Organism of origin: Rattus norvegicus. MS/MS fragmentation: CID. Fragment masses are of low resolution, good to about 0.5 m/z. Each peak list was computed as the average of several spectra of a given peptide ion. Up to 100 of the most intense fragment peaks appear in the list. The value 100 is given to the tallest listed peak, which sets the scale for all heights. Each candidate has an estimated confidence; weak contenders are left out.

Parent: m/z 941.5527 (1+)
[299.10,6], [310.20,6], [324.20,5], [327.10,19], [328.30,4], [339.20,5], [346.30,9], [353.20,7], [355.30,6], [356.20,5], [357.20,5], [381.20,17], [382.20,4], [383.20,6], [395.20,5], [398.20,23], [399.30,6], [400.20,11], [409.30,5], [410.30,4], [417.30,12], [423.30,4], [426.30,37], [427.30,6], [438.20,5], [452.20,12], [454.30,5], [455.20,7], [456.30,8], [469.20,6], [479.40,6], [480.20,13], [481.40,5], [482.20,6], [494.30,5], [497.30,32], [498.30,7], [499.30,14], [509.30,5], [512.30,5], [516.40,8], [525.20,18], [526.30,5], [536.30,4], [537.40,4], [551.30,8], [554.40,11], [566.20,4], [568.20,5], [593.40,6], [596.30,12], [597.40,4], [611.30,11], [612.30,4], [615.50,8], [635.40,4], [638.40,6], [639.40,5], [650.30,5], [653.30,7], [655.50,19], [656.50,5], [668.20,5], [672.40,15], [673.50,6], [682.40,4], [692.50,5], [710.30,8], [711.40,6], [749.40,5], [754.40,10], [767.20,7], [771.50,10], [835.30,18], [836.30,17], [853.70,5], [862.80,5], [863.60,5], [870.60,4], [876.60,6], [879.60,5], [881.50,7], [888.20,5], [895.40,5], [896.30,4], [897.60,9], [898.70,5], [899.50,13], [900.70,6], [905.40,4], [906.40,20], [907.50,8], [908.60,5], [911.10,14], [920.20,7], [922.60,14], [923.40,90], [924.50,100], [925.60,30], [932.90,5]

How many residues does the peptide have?
11 amino acid residues.

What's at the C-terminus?
That is arginine (R).

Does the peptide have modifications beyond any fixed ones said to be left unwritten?
None.

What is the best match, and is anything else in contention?
AVVGVVAGGGR
Estimated confidence: 99%

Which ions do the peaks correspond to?
327.10 (b4), 346.30 (y4), 398.20 (a5), 417.30 (y5), 426.30 (b5), 427.30 (b5 isotope), 497.30 (a6), 516.40 (y6), 525.20 (b6), 526.30 (b6 isotope), 596.30 (b7), 597.40 (b7 isotope), 672.40 (y8), 673.50 (y8 isotope), 771.50 (y9), 923.40 (p-H2O), 924.50 (p-NH3)